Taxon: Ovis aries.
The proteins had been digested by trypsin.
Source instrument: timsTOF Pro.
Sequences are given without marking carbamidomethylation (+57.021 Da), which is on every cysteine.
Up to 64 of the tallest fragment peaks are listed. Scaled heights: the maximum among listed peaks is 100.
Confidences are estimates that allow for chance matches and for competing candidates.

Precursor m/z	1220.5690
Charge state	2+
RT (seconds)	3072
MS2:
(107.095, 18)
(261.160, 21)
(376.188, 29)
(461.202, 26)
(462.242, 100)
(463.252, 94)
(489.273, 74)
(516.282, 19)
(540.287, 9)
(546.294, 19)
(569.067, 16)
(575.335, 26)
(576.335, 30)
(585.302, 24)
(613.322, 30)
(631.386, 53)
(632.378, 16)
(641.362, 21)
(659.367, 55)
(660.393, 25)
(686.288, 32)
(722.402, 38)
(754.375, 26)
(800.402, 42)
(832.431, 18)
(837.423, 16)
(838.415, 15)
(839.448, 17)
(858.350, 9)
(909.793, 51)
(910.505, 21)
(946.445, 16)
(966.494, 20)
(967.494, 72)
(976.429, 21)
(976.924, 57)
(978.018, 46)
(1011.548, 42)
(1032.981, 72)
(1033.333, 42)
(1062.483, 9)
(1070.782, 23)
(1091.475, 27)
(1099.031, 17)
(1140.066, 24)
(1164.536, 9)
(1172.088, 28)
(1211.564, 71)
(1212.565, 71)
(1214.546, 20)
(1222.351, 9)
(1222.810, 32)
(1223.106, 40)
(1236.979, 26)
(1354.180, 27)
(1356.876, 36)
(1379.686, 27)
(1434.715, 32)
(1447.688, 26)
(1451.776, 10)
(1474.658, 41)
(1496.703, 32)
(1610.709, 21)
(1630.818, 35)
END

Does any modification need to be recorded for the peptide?
No, none to report.

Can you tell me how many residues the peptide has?
21 residues.

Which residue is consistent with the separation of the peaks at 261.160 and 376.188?
That is a gap of 115.028, so it matches aspartate (D) (residue mass 115.027).

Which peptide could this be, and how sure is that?
1. IFDLGLGDDDGNLEEDFITWR (99%)

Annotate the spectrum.
- y3, 462.24
- y4, 575.34
- y5, 722.40
- y6, 837.42
- y11, 1379.69
- y17(2+), 976.43
- y18(2+), 1032.98
- b2, 261.16
- b3, 376.19
- b4, 489.27
- b5, 546.29
- b6, 659.37
- b9, 946.45
- b14, 1474.66
- b6-H2O, 641.36
- b12-H2O, 1214.55
- a6, 631.39
- p-H2O(2+), 1211.56